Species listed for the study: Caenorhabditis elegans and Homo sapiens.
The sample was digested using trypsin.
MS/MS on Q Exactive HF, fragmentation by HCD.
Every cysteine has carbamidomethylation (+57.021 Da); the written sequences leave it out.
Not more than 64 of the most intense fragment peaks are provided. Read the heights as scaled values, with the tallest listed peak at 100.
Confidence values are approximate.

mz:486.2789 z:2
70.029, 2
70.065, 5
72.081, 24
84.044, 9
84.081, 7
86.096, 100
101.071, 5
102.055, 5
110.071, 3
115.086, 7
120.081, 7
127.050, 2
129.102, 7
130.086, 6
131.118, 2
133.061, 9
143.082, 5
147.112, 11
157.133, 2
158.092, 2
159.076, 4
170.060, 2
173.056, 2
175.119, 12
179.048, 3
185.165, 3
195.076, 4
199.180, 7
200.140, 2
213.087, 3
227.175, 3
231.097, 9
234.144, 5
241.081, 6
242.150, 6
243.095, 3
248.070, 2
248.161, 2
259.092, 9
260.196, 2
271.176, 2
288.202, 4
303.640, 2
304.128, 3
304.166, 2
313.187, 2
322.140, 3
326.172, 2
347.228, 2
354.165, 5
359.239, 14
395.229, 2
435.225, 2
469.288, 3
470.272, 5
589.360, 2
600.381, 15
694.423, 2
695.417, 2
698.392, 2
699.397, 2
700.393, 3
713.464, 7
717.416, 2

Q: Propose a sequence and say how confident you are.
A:
- EELLQALR: 95%

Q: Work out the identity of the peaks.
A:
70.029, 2 [n/a]
70.065, 5 [n/a]
72.081, 24 [n/a]
84.044, 9 [immonium E-H2O]
84.081, 7 [n/a]
86.096, 100 [immonium L/I]
101.071, 5 [immonium Q]
102.055, 5 [a(1)]
110.071, 3 [n/a]
115.086, 7 [n/a]
120.081, 7 [n/a]
127.050, 2 [n/a]
129.102, 7 [n/a]
130.086, 6 [n/a]
131.118, 2 [n/a]
133.061, 9 [n/a]
143.082, 5 [n/a]
147.112, 11 [n/a]
157.133, 2 [n/a]
158.092, 2 [y(1)-NH3]
159.076, 4 [n/a]
170.060, 2 [n/a]
173.056, 2 [n/a]
175.119, 12 [y(1)]
179.048, 3 [n/a]
185.165, 3 [n/a]
195.076, 4 [n/a]
199.180, 7 [internal LL-CO]
200.140, 2 [n/a]
213.087, 3 [n/a]
227.175, 3 [internal LL]
231.097, 9 [a(2)]
234.144, 5 [n/a]
241.081, 6 [b(2)-H2O]
242.150, 6 [internal LQ]
243.095, 3 [n/a]
248.070, 2 [n/a]
248.161, 2 [n/a]
259.092, 9 [b(2)]
260.196, 2 [n/a]
271.176, 2 [y(2)-NH3]
288.202, 4 [y(2)]
303.640, 2 [n/a]
304.128, 3 [n/a]
304.166, 2 [n/a]
313.187, 2 [internal LQA]
322.140, 3 [n/a]
326.172, 2 [n/a]
347.228, 2 [n/a]
354.165, 5 [b(3)-H2O]
359.239, 14 [y(3)]
395.229, 2 [n/a]
435.225, 2 [n/a]
469.288, 3 [y(4)-H2O]
470.272, 5 [y(4)-NH3]
589.360, 2 [n/a]
600.381, 15 [y(5)]
694.423, 2 [n/a]
695.417, 2 [n/a]
698.392, 2 [n/a]
699.397, 2 [n/a]
700.393, 3 [n/a]
713.464, 7 [y(6)]
717.416, 2 [n/a]

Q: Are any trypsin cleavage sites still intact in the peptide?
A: The peptide contains none.

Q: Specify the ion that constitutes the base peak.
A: Ion: immonium L/I. m/z: 86.096. Corresponds to the immonium ion of leucine or isoleucine.

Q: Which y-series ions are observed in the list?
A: y1, y2, y3, y5 and y6.